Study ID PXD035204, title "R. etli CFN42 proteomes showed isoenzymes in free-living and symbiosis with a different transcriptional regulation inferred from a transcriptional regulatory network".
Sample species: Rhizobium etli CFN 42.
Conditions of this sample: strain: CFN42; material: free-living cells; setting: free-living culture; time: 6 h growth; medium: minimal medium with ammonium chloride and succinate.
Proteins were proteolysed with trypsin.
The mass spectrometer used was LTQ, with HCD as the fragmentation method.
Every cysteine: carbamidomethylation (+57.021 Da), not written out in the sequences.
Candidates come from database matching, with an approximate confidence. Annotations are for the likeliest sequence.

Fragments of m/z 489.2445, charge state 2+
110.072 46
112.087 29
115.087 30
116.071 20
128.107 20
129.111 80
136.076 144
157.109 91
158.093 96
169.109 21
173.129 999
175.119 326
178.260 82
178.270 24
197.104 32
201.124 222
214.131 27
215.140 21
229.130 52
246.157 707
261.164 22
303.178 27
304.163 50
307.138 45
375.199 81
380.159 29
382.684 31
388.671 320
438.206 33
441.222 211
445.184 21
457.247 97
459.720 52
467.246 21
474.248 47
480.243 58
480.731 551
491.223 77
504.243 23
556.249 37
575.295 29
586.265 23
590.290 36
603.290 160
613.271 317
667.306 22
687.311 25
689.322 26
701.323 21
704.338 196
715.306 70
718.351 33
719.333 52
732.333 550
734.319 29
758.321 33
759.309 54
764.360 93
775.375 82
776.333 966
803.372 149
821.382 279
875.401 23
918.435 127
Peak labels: y1 +R = 175.119, y2 +A = 246.157, y3 +E = 375.199, y4 +E = 504.243, y5 +Y = 667.306, y6 +P = 764.360, y6++ = 382.684, y7 +G = 821.382, b2 +RG = 214.131, b4 +PY = 474.248, b5 +E = 603.290, b6 +E = 732.333, b7 +A = 803.372, y1-H2O = 157.109, y1-NH3 = 158.093, y2-NH3 = 229.130, b2-NH3 = 197.104, b5-NH3 = 586.265, b6-NH3 = 715.306, a5 = 575.295, a6 = 704.338, a7 = 775.375, precursor-H2O++ = 480.243, precursor-NH3++ = 480.731, imm R-NH3 = 112.087, imm Y = 136.076
Peptide call: RGPYEEAR (confidence 99%)
Modifications: none
Molecular formula: C41H64N14O14
Calculated monoisotopic mass: 976.4726 Da
Explained intensity: 48%
Bonds covered: 7 of 7
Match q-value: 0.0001
Measured neutral mass: 976.474 Da
Stretches of unproven order: none
Probably co-isolated: TVYGDHER (2+, m/z 488.73): b2 = 201.124, y2 = 304.163, y3 = 441.222, y4 = 556.249, y5 = 613.271, y6 = 776.333, y7 = 875.401